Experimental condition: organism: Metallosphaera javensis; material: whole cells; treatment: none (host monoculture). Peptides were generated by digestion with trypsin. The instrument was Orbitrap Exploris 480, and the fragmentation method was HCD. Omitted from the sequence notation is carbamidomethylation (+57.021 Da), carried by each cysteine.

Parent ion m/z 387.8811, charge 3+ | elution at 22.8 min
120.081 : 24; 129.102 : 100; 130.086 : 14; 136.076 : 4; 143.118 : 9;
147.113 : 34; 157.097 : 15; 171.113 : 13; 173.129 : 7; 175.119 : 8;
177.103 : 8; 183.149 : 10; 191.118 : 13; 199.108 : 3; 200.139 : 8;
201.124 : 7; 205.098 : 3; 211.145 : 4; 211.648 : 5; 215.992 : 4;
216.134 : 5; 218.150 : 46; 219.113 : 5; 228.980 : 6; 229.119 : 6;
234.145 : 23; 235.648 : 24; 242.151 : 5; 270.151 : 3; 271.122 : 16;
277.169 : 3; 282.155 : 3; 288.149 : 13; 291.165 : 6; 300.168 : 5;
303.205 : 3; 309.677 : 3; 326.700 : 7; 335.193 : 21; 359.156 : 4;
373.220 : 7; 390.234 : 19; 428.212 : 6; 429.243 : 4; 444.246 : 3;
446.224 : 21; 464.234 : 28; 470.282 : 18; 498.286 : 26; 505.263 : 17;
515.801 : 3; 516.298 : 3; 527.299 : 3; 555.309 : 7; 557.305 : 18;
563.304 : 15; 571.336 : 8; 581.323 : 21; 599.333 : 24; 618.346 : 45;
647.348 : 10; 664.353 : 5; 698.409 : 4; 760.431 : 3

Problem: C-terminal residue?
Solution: Lysine [K].

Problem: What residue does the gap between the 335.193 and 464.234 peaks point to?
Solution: A residue mass of 129.043, that of glutamate (E), matches the observed gap of 129.041.

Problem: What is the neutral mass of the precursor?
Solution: It is 1160.621 Da, since (m/z − 1.00728) × 3 gives that value.

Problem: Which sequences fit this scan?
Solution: MRPLTVETSK - 99%

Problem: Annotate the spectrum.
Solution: y1-H2O 129.102; y1-NH3 130.086; y1 147.113; y2-H2O 216.134; y2 234.145; b2-NH3 271.122; y5²⁺ 282.155; b2 288.149; b5-H2O²⁺ 291.165; b5²⁺ 300.168; y3 335.193; y4-H2O 446.224; y4 464.234; b4 498.286; y9²⁺ 515.801; y9²⁺ 13C 516.298; y5 563.304; a5 571.336; b5-H2O 581.323; b5 599.333; y6 664.353; b6 698.409

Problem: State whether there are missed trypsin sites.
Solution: The peptide contains none.